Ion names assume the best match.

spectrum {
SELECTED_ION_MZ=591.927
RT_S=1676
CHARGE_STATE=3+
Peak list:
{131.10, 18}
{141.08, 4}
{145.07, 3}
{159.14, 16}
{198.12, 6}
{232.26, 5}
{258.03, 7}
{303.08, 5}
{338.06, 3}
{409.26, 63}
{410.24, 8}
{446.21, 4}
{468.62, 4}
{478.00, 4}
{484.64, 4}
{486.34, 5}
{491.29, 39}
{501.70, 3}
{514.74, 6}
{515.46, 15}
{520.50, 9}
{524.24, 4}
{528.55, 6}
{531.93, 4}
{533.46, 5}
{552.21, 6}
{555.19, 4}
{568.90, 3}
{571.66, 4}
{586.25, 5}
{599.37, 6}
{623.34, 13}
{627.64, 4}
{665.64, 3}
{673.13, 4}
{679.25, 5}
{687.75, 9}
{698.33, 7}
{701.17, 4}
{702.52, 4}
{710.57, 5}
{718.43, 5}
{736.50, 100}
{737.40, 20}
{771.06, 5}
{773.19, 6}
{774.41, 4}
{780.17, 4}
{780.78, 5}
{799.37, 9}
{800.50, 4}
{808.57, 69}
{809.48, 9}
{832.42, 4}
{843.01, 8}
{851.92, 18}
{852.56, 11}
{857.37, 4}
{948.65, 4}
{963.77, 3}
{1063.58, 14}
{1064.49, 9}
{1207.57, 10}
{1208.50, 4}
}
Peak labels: 409.26 y3+ +YRA; 524.24 y4+ +D; 515.46 y8++; 623.34 y10++ +TD; 687.75 y11++ +E; 736.50 y12++ +P; 491.29 y12+++; 520.50 y13+++ +S; 808.57 y14++ +G; 851.92 y15++ +S; 159.14 b2+ +AS; 303.08 b4+ +GS; 799.37 y14-H2O++; 141.08 b2-H2O+; 198.12 b3-H2O+; 131.10 a2+; 410.24 y3+ 13C
Candidate: ASGSPETDRAYDDYRA - 99%
Chemical formula: C73H108N22O30; Share of listed intensity explained: 61%; Cleavages seen: 9 of 15; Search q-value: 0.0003

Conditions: The sample analysed here came from Methylorubrum extorquens PA1. Sample details: strain: PA1; material: bacterial cells. The proteins underwent trypsin digestion. Acquisition details: instrument Orbitrap Fusion, fragmentation HCD. MS2 resolution: low (0.5 m/z tolerance).